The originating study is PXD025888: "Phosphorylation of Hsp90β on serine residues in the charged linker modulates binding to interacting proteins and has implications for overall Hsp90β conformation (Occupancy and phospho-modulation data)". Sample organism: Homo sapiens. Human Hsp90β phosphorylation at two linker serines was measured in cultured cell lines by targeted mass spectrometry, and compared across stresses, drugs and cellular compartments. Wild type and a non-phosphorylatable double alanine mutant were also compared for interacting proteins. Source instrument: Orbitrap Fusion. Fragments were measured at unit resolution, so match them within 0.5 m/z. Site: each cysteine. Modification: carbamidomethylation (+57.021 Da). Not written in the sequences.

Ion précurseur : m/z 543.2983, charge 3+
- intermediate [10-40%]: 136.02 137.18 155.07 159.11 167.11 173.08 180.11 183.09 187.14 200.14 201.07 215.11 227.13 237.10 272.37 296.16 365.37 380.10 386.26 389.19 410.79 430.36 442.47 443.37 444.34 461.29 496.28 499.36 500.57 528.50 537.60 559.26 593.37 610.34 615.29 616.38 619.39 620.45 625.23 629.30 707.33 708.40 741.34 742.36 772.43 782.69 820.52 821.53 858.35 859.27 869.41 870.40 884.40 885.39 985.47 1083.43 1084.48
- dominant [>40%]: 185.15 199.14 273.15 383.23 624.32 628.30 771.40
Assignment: R(+10)R(+10)PDTLQLWQER(+10)
ID confidence: 0.99
Mass error: -0.1 ppm; Explained intensity: 31%; Residues the ladder does not order: R1-P3, T5-L6, W9-E11
Peak annotations:
y1: 185.15
y4: 628.30
y5: 741.34
y6: 869.41
y8: 1083.43
b3: 430.36
b4++: 273.15
b7++: 444.34
y2-H2O: 296.16
y1-H2O or b2++: 167.11
precursor-H2O+++: 537.60
imm W: 159.11
y5 13C: 742.36
y6 13C: 870.40
y8 13C: 1084.48